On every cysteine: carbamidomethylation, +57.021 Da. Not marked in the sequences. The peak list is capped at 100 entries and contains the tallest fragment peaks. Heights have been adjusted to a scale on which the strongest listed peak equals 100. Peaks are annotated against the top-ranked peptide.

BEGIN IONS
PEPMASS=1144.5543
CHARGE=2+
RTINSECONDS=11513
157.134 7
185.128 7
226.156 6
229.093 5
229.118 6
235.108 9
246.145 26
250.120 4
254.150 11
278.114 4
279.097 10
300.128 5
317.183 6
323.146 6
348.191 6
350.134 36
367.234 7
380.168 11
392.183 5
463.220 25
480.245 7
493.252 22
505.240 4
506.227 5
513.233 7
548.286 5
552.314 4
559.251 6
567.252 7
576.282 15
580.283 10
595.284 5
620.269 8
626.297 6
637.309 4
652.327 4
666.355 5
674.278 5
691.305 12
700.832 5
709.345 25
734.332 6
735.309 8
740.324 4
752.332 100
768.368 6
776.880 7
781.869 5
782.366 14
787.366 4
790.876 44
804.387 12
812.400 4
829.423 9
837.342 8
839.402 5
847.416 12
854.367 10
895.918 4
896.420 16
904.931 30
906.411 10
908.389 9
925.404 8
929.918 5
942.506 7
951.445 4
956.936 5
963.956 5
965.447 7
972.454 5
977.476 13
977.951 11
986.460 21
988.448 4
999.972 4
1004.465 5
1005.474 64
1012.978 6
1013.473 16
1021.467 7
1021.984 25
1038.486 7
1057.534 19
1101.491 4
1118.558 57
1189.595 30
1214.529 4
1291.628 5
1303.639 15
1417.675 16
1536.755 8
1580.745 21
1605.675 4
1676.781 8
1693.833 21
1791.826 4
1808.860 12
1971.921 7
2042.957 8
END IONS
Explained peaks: y2 +IN = 246.145, y3 +A = 317.183, y4 +Y = 480.245, y14 = 1536.755, b3 +ANH = 323.146, b4 +G = 380.168, b5 +I = 493.252, b6 +S = 580.283, b7 +G = 637.309, b8 +D = 752.332, b10 +PG = 906.411, b11 +V = 1005.474, b12 +I = 1118.558, b13 +A = 1189.595, b14 +N = 1303.639, b14 2+ = 652.327, b15 +N = 1417.675, b15 2+ = 709.345, b16 +Y = 1580.745, b16 2+ = 790.876, b17 +I = 1693.833, b17 2+ = 847.416, b18 +D = 1808.860, b18 2+ = 904.931, b19 +Y = 1971.921, b19 2+ = 986.460, b20 +A = 2042.957, b20 2+ = 1021.984, y2-NH3 = 229.118, y4-NH3 = 463.220, b8-NH3 = 735.309, b11-NH3 = 988.448, b15-NH3 2+ = 700.832, b16-H2O 2+ = 781.869, b16-NH3 2+ = 782.366, b18-NH3 = 1791.826, b18-H2O 2+ = 895.918, b18-NH3 2+ = 896.420, b19-NH3 2+ = 977.951, b20-H2O 2+ = 1012.978, b20-NH3 2+ = 1013.473, a11 = 977.476, IA-CO internal = 157.134, IA internal = 185.128, NN internal = 229.093, YA internal = 235.108, NY-CO internal = 250.120, PGV internal = 254.150, NY internal = 278.114, DY internal = 279.097, ANN internal = 300.128, YAI internal = 348.191, DYA internal = 350.134, PGVI internal = 367.234, YID internal = 392.183, NNYI internal = 505.240, NYID internal = 506.227, PGVIAN internal = 552.314
Proposed peptide: ANHGISGDPGVIANNYIDYAIN (very high, 99%)
Formula: C100H150N28O34 | Mass error: +3.1 ppm | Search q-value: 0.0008 | Cleavage: one end was not made by the enzyme

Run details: Peptides were produced with trypsin as the protease. Instrument: Q Exactive (fragmentation by HCD).